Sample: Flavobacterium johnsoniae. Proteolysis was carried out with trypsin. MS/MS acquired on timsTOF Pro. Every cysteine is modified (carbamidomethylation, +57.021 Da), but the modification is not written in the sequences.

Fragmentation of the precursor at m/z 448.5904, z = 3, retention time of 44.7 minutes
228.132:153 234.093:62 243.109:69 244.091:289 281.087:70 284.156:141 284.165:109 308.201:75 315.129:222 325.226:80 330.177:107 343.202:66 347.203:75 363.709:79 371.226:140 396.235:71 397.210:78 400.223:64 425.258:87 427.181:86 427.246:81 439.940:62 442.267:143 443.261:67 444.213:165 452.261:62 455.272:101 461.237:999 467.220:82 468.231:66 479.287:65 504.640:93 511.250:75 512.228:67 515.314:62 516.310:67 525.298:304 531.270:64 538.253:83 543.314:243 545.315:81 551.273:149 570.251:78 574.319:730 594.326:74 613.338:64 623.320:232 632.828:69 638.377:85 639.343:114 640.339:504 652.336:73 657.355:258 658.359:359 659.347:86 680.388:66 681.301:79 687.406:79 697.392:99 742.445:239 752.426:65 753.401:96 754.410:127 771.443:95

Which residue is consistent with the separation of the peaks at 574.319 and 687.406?
That is a gap of 113.087, so it matches leucine or isoleucine (L/I) (residue mass 113.084).

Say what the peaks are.
y4	461.237
y5	574.319
y6	687.406
b3	371.226
b4	442.267
b5	543.314
b6	657.355
y4-NH3	444.213
b5-H2O	525.298
b6-H2O	639.343
b6-NH3	640.339
b7-H2O	752.426
NEA internal	315.129
ATNL internal	400.223

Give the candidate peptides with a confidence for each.
KLEATNLLNEAK - confident

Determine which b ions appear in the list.
b3, b4, b5 and b6.

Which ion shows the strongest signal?
The ion at m/z 461.237 is y4, corresponding to the last 4 residues (NEAK), charge 1+.

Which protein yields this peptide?
DUF2892 domain-containing protein (SAMN05444388_10382, A0A1M7DX48), residues 138 to 149.